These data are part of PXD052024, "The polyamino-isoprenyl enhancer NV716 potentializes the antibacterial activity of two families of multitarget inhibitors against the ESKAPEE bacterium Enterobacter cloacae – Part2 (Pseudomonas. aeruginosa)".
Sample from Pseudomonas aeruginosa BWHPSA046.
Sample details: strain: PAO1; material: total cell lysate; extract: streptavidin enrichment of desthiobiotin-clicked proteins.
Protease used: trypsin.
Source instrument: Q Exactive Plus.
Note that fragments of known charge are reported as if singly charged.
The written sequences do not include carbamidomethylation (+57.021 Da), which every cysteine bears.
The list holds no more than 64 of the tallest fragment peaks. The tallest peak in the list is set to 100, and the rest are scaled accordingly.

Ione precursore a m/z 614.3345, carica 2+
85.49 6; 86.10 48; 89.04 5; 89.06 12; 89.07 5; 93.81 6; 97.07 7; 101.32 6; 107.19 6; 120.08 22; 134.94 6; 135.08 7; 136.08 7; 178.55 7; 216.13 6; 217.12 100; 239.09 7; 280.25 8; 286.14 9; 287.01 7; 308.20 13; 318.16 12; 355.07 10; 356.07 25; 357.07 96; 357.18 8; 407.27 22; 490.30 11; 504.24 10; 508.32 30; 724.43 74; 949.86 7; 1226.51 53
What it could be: {"ADLGFPPLVTPT": 0.70, "other": 0.30}
Annotated peaks: imm. L/I at 86.10; imm. F at 120.08; y2 at 217.12; int. DLG at 286.14; int. PPL at 308.20; y3 at 318.16; b4 at 357.18; int. PPLV at 407.27; b5 at 504.24; int. PPLVT at 508.32; y7 at 724.43